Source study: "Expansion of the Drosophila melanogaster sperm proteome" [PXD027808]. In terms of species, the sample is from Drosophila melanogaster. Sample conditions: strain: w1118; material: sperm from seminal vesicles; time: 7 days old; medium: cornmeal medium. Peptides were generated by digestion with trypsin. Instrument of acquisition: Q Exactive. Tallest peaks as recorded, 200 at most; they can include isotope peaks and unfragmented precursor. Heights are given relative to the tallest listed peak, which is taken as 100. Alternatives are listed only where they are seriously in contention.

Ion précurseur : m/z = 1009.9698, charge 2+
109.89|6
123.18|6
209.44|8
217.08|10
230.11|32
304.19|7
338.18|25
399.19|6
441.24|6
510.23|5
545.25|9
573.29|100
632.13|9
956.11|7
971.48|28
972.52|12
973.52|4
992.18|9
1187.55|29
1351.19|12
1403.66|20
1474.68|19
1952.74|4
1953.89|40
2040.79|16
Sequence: TQTDVASEDTPTSLPEAEK (weak, 60%)
Observed mass: 2017.925 Da
Peak labels:
* 230.11 = b_2
* 545.25 = b_5
* 573.29 = y_5
* 1403.66 = y_13
* 1474.68 = y_14